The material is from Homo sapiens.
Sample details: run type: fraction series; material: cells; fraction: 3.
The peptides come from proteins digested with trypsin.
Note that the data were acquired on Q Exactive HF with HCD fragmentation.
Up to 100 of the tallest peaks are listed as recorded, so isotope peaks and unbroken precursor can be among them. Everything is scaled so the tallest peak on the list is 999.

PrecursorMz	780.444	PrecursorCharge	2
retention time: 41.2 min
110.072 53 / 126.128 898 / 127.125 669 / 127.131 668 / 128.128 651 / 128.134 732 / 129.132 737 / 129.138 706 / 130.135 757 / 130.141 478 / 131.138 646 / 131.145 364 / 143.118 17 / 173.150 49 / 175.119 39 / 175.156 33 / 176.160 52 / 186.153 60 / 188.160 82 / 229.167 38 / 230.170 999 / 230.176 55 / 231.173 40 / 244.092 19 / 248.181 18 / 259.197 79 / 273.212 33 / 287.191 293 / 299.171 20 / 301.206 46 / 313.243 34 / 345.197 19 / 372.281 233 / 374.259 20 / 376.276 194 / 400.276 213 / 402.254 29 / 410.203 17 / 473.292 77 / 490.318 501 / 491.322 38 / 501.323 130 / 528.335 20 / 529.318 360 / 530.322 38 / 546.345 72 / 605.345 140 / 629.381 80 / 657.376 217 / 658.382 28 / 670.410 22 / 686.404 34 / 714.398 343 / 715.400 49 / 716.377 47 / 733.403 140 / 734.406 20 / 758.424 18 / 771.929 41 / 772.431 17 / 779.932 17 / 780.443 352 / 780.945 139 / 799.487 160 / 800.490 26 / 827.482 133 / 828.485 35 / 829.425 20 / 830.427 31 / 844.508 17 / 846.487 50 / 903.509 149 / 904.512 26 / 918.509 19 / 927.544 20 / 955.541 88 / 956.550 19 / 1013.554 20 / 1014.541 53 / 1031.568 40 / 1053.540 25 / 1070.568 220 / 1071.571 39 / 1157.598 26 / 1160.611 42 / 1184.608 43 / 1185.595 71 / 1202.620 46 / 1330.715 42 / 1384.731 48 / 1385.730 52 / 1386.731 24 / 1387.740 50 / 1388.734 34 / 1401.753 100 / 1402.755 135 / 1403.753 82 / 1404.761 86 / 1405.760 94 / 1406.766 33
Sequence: [TMT6plex]-GLEQGIQDNK[TMT6plex] - 99%
Elemental formula: C61[13C]8H116N16[15N]2O22; Calculated mass: 1558.8721 Da; Explained intensity: 88%; Protein match: Alpha-mannosidase 2 (MAN2A1, Q16706); Protein positions: 965-974; Measured neutral mass: 1558.873 Da; Residues whose order the peaks leave open: none
Peaks accounted for:
230.170 → intact tag
126.128 → tag reporter
130.135 → tag reporter
129.132 → tag reporter
128.134 → tag reporter
129.138 → tag reporter
127.125 → tag reporter
127.131 → tag reporter
128.128 → tag reporter
131.138 → tag reporter
490.318 → y2
130.141 → tag reporter
131.145 → tag reporter
529.318 → b3
780.443 → p 2+
714.398 → b5
287.191 → b1
372.281 → a2
1070.568 → b8
657.376 → b4
400.276 → b2
376.276 → y1
799.487 → a6
903.509 → y6
605.345 → y3
733.403 → y4
780.945 → p 2+ M+1
827.482 → b6
501.323 → a3
955.541 → b7
629.381 → a4
259.197 → a1
473.292 → y2-NH3
1014.541 → y7-NH3
846.487 → y5
715.400 → b5 M+1
716.377 → y4-NH3
1184.608 → b9
1160.611 → y8
771.929 → p-NH3 2+
231.173 → intact tag M+1
1031.568 → y7
1071.571 → b8 M+1
530.322 → b3 M+1
491.322 → y2 M+1
828.485 → b6 M+1
686.404 → a5
658.382 → b4 M+1
800.490 → a6 M+1
904.512 → y6 M+1
1053.540 → b8-NH3
734.406 → y4 M+1
299.171 → int. QGI
1013.554 → y7-H2O
927.544 → a7
956.550 → b7 M+1
244.092 → int. QD
772.431 → p-NH3 2+ M+1